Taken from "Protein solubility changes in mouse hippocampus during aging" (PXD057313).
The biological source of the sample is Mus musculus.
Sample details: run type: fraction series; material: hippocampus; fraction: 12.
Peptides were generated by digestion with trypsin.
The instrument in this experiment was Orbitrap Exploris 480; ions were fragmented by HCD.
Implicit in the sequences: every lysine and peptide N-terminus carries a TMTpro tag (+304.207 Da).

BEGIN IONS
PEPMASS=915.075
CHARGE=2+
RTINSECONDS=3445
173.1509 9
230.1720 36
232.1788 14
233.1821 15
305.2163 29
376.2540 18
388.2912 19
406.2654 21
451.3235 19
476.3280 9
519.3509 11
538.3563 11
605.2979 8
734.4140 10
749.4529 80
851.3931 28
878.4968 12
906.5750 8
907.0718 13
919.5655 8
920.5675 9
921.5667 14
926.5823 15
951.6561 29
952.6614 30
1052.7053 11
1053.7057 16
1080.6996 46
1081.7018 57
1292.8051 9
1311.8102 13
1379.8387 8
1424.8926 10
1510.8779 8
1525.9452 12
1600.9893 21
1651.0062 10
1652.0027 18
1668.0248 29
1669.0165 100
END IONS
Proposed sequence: TLKEPNSK - confident
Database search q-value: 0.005; Observed mass: 1828.135 Da
Fragment matches: 451.3235 y1, 538.3563 y2, 749.4529 y4, 878.4968 y5, 406.2654 b1, 519.3509 b2, 951.6561 b3, 1080.6996 b4, 1052.7053 a4, 305.2163 whole tag, 952.6614 b3+i, 1081.7018 b4+i